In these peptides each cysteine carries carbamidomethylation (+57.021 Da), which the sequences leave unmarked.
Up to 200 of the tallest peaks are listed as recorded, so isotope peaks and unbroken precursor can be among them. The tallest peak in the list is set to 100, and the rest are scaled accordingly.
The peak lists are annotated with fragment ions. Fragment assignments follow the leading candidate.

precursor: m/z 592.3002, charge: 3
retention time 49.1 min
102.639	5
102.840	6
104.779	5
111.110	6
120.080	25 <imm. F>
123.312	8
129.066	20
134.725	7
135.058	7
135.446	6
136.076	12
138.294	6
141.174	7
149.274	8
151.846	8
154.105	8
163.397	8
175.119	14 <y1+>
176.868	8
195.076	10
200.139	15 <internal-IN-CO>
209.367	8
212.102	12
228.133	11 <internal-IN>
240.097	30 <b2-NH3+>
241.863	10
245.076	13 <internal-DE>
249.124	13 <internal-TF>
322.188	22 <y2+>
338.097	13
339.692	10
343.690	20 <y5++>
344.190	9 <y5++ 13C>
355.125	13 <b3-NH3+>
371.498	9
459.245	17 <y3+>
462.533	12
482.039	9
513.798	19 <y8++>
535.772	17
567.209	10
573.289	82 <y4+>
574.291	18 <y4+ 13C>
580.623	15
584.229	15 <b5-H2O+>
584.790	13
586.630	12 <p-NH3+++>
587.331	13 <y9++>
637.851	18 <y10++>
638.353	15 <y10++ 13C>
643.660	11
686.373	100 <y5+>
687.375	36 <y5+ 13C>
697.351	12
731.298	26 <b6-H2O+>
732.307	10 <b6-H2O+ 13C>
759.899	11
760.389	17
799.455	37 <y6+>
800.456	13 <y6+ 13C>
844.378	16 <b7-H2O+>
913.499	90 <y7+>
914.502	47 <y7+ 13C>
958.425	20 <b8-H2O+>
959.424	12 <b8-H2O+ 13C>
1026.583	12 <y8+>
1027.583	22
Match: QQDETFINILNHFR, firm, 99%
Mods: none | Formula: C79H119N23O24 | Monoisotopic mass: 1773.8798 Da | Intensity explained: 70% | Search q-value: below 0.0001 | Observed mass: 1773.879 Da | Order taken from the database: Q1-E4

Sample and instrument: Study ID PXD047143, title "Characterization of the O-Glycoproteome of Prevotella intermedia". Taxon: Prevotella intermedia ATCC 25611 = DSM 20706. Recorded for this sample: strain: ATCC 25611. The protease here was trypsin. Instrument used: Orbitrap Fusion Lumos.